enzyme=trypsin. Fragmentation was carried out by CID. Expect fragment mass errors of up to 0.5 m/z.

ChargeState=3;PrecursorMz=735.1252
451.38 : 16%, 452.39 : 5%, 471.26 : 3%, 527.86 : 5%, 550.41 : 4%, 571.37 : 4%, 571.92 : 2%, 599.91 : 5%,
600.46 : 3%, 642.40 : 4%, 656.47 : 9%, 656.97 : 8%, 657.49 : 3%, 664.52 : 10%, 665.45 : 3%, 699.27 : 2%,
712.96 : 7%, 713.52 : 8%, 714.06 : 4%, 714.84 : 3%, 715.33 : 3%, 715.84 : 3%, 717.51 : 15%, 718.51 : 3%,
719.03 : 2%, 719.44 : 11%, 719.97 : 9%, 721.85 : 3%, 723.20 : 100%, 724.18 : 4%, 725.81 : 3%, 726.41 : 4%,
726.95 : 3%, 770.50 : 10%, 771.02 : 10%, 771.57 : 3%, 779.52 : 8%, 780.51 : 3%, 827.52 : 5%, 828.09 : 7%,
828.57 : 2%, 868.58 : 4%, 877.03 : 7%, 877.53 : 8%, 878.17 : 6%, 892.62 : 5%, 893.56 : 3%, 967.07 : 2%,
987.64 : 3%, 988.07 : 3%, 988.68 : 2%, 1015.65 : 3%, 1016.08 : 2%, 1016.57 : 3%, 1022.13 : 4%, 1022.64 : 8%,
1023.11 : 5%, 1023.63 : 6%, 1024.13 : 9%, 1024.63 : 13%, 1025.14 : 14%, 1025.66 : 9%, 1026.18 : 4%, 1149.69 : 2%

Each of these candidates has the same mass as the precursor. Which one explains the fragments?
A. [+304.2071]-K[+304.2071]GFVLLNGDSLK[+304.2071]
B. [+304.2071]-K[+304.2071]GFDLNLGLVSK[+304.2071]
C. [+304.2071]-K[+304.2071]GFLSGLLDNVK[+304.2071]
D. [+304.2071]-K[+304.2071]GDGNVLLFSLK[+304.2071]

C; [+304.2071]-K[+304.2071]GFLSGLLDNVK[+304.2071]. Count of matched b and y ions: 4 for A, 6 for B, 15 for C and 4 for D.

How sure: 99%
Peak identities: 451.38 y1 | 452.39 y1 M+1 | 550.41 y2 | 656.47 b7^2+ | 664.52 y3 | 665.45 y3 M+1 | 770.50 b9^2+ | 779.52 y4 | 780.51 y4 M+1 | 892.62 y5 | 893.56 y5 M+1 | 1149.69 y8